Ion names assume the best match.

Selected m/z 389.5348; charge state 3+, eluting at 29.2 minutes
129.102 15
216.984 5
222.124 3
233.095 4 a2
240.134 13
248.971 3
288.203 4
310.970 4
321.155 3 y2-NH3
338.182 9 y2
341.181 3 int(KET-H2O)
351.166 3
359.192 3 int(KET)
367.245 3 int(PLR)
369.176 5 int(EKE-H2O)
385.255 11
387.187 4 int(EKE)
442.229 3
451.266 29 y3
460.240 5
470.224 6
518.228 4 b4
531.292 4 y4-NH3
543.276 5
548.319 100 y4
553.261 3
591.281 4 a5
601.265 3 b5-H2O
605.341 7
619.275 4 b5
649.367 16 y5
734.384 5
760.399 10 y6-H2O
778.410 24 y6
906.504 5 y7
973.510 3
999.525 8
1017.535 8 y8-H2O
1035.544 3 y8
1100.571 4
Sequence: MEKETPLRY
Confidence: high
Could also be: none found
Monoisotopic mass: 1165.5801 Da
Explained intensity: 69%
From protein: Protein C-mannosyl-transferase DPY19L1 (DPY19L1, Q2PZI1)
Protein's organism: Homo sapiens
Neutral mass: 1165.583 Da

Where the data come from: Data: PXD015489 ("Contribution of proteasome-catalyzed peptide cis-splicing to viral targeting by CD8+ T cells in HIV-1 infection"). Species sampled: Homo sapiens. Sample details: strain: C8166; material: T cell line cells; treatment: HIV-1 IIIB infection; extract: HLA class I-bound peptides (W6/32 immunoprecipitation). Digestion protocol: none (no protease). These spectra were measured on Orbitrap Fusion Lumos.